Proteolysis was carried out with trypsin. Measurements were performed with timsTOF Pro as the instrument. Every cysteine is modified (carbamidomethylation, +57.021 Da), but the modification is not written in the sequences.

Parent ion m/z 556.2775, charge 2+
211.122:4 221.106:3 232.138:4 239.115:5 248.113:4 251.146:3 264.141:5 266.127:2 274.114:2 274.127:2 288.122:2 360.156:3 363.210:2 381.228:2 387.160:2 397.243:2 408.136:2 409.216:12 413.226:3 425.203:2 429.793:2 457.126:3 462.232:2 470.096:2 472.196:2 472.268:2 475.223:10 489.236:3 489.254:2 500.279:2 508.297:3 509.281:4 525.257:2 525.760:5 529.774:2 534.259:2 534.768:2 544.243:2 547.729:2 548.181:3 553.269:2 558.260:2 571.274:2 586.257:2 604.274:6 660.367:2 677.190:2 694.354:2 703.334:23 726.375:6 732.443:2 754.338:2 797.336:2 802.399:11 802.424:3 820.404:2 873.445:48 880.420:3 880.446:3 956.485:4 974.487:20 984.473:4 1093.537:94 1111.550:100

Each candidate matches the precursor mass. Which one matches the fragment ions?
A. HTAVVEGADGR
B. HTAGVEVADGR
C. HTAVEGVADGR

A: HTAVVEGADGR.

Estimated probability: 99%
Peak identities:
p+ 1111.550
y9+ 873.445
y7+ 703.334
y10+ 974.487
b4+ 409.216
y8+ 802.399
y5+ 475.223
y6+ 604.274
b2+ 239.115
a2+ 211.122
y2+ 232.138
y10-H2O+ 956.485
b9+ 880.420
b5+ 508.297
b2-H2O+ 221.106
b7+ 694.354
y6-H2O+ 586.257